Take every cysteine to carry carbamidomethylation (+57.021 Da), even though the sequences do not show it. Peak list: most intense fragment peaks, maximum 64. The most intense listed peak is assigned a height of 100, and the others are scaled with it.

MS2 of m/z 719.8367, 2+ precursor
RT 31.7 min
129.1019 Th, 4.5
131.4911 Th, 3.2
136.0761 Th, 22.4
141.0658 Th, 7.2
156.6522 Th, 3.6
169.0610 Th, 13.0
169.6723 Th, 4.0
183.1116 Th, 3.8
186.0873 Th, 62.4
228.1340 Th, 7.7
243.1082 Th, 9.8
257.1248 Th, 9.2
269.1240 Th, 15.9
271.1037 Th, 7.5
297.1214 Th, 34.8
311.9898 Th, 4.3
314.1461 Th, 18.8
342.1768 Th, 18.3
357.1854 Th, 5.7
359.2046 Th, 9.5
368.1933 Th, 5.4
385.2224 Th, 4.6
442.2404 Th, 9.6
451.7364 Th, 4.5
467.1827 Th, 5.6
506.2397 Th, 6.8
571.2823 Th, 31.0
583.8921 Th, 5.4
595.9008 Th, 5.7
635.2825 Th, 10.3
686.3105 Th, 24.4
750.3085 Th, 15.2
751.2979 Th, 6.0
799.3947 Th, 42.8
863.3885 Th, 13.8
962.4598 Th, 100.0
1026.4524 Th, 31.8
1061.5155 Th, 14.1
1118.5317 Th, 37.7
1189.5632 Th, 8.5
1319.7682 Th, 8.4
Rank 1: ANAGVYIDEM(ox)PSR
Estimated confidence: 99%
PTMs: oxidation on M10 | Elemental formula: C60H95N17O22S | Calculated mass: 1437.6558 Da | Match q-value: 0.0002 | Protein: Trypsin domain-containing protein (TPE_2799, S6A5D3) | Observed mass: 1437.659 Da
Fragment assignments:
immonium Y 136.0761
b2-17 169.0610
b2 186.0873
int. AGV 228.1340
int. NAG 243.1082
b3 257.1248
b4-17 297.1214
b4 314.1461
y3-17 342.1768
y3 359.2046
y4-64 442.2404
y4 506.2397
y5-64 571.2823
y5 635.2825
y6-64 686.3105
y6 750.3085
y7-64 799.3947
y7 863.3885
y8-64 962.4598
y8 1026.4524

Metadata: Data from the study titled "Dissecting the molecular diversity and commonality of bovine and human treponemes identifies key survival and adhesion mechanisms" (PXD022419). Digestion protease: trypsin. Spectra from Q Exactive.